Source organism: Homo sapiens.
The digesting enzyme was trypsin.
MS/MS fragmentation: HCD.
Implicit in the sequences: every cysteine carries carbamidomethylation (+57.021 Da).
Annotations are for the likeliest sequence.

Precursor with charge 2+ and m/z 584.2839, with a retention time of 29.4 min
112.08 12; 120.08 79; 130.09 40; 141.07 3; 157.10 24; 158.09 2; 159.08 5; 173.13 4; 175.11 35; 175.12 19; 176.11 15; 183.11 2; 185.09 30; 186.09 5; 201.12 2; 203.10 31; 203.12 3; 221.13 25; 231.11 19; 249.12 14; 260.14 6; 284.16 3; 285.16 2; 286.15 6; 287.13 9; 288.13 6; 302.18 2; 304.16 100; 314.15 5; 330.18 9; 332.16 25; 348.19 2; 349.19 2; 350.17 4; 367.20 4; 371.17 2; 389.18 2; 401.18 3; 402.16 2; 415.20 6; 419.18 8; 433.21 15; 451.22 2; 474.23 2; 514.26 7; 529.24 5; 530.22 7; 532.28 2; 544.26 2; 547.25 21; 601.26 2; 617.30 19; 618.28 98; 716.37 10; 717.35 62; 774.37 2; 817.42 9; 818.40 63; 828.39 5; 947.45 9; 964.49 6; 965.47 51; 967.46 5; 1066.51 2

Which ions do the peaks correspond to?
F immonium at 120.08, y1-NH3 at 158.09, internal TV-CO at 173.13, a2 at 175.11, y1 at 175.12, internal TV-H2O at 183.11, b2-H2O at 185.09, internal TV at 201.12, b2 at 203.10, internal TF-CO at 221.13, internal TF-H2O at 231.11, internal TF at 249.12, y2-H2O at 286.15, y2-NH3 at 287.13, y2 at 304.16, internal FTV-H2O at 330.18, b3-H2O at 332.16, internal FTV at 348.19, b3 at 350.17, y3-H2O at 401.18, y3-NH3 at 402.16, y3 at 419.18, b4-H2O at 433.21, b4 at 451.22, y8-H2O++ at 474.23, y4-H2O at 529.24, y4-NH3 at 530.22, b5-H2O at 532.28, y4 at 547.25, y5-NH3 at 601.26, y5 at 618.28, y6 at 717.35, y7 at 818.40, y8-H2O at 947.45, y8 at 965.47, y9 at 1066.51

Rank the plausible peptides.
TTFTVAQN[Deamidated]ER (confidence 0.99)